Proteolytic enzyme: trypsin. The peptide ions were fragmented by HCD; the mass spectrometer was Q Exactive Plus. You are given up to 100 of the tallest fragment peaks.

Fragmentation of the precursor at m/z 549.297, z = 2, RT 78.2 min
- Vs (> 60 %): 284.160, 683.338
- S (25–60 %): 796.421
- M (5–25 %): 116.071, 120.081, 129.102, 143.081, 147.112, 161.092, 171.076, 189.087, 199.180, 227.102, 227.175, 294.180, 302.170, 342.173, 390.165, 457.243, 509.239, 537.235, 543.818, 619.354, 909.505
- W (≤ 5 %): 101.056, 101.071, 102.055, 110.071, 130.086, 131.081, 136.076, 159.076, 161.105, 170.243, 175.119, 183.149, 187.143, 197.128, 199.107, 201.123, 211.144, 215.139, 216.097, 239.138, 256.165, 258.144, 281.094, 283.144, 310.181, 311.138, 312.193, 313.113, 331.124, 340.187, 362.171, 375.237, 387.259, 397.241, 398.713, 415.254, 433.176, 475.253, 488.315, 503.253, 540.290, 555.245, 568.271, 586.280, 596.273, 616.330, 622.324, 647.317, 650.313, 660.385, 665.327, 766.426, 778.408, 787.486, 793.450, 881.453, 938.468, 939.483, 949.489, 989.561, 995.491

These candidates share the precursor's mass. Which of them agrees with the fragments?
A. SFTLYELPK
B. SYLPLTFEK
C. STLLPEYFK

C, peptide STLLPEYFK. Per candidate, the matched b and y ions number 1 for A, 1 for B and 12 for C.

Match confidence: very strong, 99%
Peak assignments: 102.06: immonium E | 120.08: immonium F | 129.10: y1-H2O | 130.09: y1-NH3 | 136.08: immonium Y | 147.11: y1 | 161.09: a2 | 171.08: b2-H2O | 183.15: int LP-CO | 187.14: int TL-CO | 189.09: b2 | 197.13: int TL-H2O | 199.11: int PE-CO | 199.18: int LL-CO | 211.14: int LP | 215.14: int TL | 227.10: int PE | 227.18: int LL | 283.14: int YF-CO | 284.16: b3-H2O | 294.18: y2 | 302.17: b3 | 311.14: int YF | 340.19: int LPE | 342.17: y5++ | 387.26: a4 | 390.17: int PEY | 397.24: b4-H2O | 398.71: y6++ | 415.25: b4 | 457.24: y3 | 537.24: int PEYF | 540.29: parent-H2O++ | 568.27: y4-H2O | 586.28: y4 | 665.33: y5-H2O | 683.34: y5 | 778.41: y6-H2O | 796.42: y6 | 909.51: y7
Probable co-eluting peptide: TGGDFPFLSR, charge 2, m/z 548.77; its peaks: 159.08: b2 | 175.12: y1 | 216.10: b3 | 331.12: b4 | 619.35: y5 | 766.43: y6 | 881.45: y7 | 938.47: y8 | 995.49: y9